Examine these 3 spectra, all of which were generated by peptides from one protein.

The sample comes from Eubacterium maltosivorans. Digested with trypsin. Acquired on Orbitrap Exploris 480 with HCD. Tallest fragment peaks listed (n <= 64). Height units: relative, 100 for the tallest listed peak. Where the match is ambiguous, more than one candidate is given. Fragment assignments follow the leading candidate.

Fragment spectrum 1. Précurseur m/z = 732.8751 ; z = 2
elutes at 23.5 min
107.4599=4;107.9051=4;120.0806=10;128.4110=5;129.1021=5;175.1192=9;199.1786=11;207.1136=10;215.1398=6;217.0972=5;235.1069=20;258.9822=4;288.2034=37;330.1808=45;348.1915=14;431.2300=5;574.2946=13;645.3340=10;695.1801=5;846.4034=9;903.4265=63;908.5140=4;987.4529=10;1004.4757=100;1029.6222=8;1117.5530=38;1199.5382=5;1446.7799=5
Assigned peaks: y1 +R 175.1192 | y2 +I 288.2034 | y5 +GND 574.2946 | y6 +A 645.3340 | y8 +NS 846.4034 | y9 +G 903.4265 | y10 +T 1004.4757 | y11 +I 1117.5530 | b2 +FS 235.1069 | b3 +I 348.1915 | y10-NH3 987.4529 | b2-H2O 217.0972 | b3-H2O 330.1808 | a2 207.1136 | int(IT) 215.1398 | immonium F 120.0806
Candidate: FSIITGNSAGNDIR, 99%

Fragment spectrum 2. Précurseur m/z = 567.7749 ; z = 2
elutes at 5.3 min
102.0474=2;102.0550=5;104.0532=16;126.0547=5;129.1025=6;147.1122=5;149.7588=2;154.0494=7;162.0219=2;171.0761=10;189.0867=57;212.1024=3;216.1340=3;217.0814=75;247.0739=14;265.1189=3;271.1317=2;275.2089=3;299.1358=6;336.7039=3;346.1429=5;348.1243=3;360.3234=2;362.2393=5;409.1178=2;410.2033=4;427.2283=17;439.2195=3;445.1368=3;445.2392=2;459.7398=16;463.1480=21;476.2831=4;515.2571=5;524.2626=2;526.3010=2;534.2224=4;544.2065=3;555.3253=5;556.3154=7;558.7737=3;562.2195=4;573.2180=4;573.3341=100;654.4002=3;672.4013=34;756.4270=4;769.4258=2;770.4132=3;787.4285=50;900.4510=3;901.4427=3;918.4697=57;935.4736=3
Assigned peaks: y1 +K 147.1122 | y2 +K 275.2089 | y3 +S 362.2393 | y4 +N 476.2831 | y5 +P 573.3341 | y6 +V 672.4013 | y6^2 336.7039 | y7 +D 787.4285 | y8 +M 918.4697 | y8^2 459.7398 | y9^2 +E 524.2626 | b2 +SE 217.0814 | b3 +M 348.1243 | b4 +D 463.1480 | b5 +V 562.2195 | y1-H2O 129.1025 | y5-H2O 555.3253 | y5-NH3 556.3154 | y6-H2O 654.4002 | y7-H2O 769.4258 | y7-NH3 770.4132 | y8-H2O 900.4510 | y8-NH3 901.4427 | y9-H2O^2 515.2571 | b4-H2O 445.1368 | b5-H2O 544.2065 | a2 189.0867 | a5 534.2224 | parent-H2O^2 558.7737 | int(PN) 212.1024 | int(SK) 216.1340 | int(MD) 247.0739 | int(PNS) 299.1358 | int(MDV) 346.1429 | int(PNSK) 427.2283 | immonium E 102.0550 | immonium M 104.0532
Candidate: SEMDVPNSKK, 99%

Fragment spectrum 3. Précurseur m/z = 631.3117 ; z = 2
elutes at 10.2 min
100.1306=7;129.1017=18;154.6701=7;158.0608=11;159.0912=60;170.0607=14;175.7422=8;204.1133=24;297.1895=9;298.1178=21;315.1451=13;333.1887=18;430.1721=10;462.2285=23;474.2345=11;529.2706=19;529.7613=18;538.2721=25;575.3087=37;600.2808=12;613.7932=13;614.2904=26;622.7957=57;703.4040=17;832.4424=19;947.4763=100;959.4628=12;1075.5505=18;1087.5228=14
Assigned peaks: y3 +ASR 333.1887 | y4 +E 462.2285 | y5 +L 575.3087 | y6 +K 703.4040 | y7 +E 832.4424 | y8 +D 947.4763 | y8^2 474.2345 | y9 +Q 1075.5505 | y9^2 538.2721 | b2 +WQ 315.1451 | b3 +D 430.1721 | b9 1087.5228 | y9-H2O^2 529.2706 | y9-NH3^2 529.7613 | b2-NH3 298.1178 | parent-NH3^2 622.7957 | immonium W 159.0912
Candidate: WQDEKLEASR, 99%

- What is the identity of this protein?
  Valine--tRNA ligase (valS, A0A4P9C404).

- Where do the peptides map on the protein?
  FSIITGNSAGNDIR (551-564), WQDEKLEASR (565-574), SEMDVPNSKK (744-753).

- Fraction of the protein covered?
  A total of 34 of 882 residues (4%).